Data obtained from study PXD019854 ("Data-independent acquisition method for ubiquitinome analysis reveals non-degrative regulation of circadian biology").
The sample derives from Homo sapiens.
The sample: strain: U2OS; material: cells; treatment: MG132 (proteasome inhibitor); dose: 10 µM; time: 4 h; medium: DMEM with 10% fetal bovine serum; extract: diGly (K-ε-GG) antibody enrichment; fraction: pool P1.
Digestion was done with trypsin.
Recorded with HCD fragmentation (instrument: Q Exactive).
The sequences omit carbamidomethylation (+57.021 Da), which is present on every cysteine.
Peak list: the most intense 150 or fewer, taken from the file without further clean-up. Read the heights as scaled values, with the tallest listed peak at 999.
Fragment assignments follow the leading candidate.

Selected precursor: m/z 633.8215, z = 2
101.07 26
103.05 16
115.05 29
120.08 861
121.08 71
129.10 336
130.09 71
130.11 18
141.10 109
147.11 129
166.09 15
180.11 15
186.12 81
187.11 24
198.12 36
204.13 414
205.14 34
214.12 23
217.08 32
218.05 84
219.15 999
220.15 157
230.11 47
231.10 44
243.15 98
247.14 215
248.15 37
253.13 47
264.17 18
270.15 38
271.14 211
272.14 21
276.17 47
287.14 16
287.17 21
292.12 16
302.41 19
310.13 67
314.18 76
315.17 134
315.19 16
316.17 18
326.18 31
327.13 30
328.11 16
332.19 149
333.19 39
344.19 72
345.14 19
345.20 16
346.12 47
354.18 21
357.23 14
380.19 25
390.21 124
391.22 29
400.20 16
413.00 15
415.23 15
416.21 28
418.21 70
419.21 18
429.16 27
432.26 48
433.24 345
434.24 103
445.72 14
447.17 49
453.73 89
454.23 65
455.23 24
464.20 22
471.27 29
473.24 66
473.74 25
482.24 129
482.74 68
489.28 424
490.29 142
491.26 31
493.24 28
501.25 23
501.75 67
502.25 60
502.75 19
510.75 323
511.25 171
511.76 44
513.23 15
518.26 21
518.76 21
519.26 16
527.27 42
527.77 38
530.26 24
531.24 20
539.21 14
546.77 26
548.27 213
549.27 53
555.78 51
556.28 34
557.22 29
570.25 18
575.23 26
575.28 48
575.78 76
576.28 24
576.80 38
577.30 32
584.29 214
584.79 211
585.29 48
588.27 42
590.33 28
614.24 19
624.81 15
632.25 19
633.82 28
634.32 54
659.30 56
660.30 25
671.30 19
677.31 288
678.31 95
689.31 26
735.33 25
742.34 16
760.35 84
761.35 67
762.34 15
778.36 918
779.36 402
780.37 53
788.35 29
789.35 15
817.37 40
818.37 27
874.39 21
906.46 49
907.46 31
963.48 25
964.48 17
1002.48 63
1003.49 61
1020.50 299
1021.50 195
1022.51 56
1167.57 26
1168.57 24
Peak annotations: 147.11 is y1, 204.13 is y2, 332.19 is y3, 433.24 is y4, 548.27 is y5, 677.31 is y6, 778.36 is y7, 1020.50 is y8, 510.75 is y8++, 1167.57 is y9, 584.29 is y9++, 247.14 is b2, 489.28 is b3, 590.33 is b4, 129.10 is y1-H2O, 130.09 is y1-NH3, 186.12 is y2-H2O, 187.11 is y2-NH3, 314.18 is y3-H2O, 315.17 is y3-NH3, 415.23 is y4-H2O, 416.21 is y4-NH3, 530.26 is y5-H2O, 531.24 is y5-NH3, 659.30 is y6-H2O, 760.35 is y7-H2O, 1002.48 is y8-H2O, 501.75 is y8-H2O++, 575.28 is y9-H2O++, 471.27 is b3-H2O, 817.37 is b6-NH3, 219.15 is a2, 624.81 is p-H2O++, 633.82 is p++, 217.08 is internal-DT, 230.11 is internal-TQ, 231.10 is internal-TE, 287.14 is internal-TQG, 326.18 is internal-K[+114.0429]T-H2O, 327.13 is internal-DTQ-H2O, 328.11 is internal-TED-H2O, 344.19 is internal-K[+114.0429]T, 345.14 is internal-DTQ, 346.12 is internal-TED, 390.21 is internal-FK[+114.0429], 447.17 is internal-TEDT, 455.23 is internal-K[+114.0429]TE-H2O, 473.24 is internal-K[+114.0429]TE, 491.26 is internal-FK[+114.0429]T, 588.27 is internal-K[+114.0429]TED, 101.07 is imm(Q), 120.08 is imm(F), 121.08 is imm(F) 13C, 130.11 is y1-H2O 13C, 205.14 is y2 13C, 220.15 is a2 13C, 248.15 is b2 13C, 315.19 is y3-H2O 13C, 316.17 is y3-NH3 13C, 345.20 is internal-K[+114.0429]T 13C, 391.22 is internal-FK[+114.0429] 13C, 434.24 is y4 13C, 490.29 is b3 13C, 502.25 is y8-H2O++ 13C, 502.75 is y8-H2O++ 13C2, 511.25 is y8++ 13C, 511.76 is y8++ 13C2, 549.27 is y5 13C, 584.79 is y9++ 13C, 585.29 is y9++ 13C2, 660.30 is y6-H2O 13C, 678.31 is y6 13C, 761.35 is y7-H2O 13C, 779.36 is y7 13C, 780.37 is y7 13C2, 818.37 is b6-NH3 13C, 1003.49 is y8-H2O 13C, 1021.50 is y8 13C, 1022.51 is y8 13C2, 1168.57 is y9 13C
Top hit: VFK[+114.0429]TEDTQGK
Confidence: 99%
Chemical formula: C54H87N15O20
Calculated monoisotopic mass: 1265.6252 Da
Mass error: +2.6 ppm
Matched intensity: 80%
Bond coverage: 9 of 9
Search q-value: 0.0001
Protein match: Kinase D-interacting substrate of 220 kDa (KIDINS220, Q9ULH0)
Protein positions: 639-648
Observed mass: 1265.628 Da
Residues the ladder does not order: none